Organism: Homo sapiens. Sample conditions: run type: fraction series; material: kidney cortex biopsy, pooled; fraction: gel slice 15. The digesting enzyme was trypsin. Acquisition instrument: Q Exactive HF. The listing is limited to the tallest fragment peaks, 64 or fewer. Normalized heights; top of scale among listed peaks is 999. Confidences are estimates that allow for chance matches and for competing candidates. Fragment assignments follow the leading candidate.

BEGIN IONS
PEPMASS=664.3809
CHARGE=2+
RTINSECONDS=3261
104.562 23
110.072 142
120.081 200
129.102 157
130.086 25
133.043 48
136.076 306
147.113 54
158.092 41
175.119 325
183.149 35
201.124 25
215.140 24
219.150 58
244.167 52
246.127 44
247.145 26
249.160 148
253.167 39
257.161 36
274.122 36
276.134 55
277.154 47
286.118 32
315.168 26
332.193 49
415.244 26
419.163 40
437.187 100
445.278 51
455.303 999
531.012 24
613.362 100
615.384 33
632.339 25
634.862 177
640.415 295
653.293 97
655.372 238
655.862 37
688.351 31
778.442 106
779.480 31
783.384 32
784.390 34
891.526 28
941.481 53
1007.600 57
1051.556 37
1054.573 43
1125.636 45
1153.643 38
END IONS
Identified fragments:
175.119  y1 +R
640.415  y6
455.303  y8²⁺ +LR
419.163  b3 +(+42.01)-NFD
688.351  b5 +LR
941.481  b8 +PGV
1054.573  b9 +I
1153.643  b10 +V
158.092  y1-NH3
257.161  y2-NH3
779.480  y7-NH3
1007.600  y9-NH3
286.118  b2-H2O
276.134  a2
655.372  precursor-H2O²⁺
655.862  precursor-NH3²⁺
120.081  imm. F
Candidate peptides:
#1 (+42.01)-NFDLRPGVIVR, 0.80
Observed mass: 1326.747 Da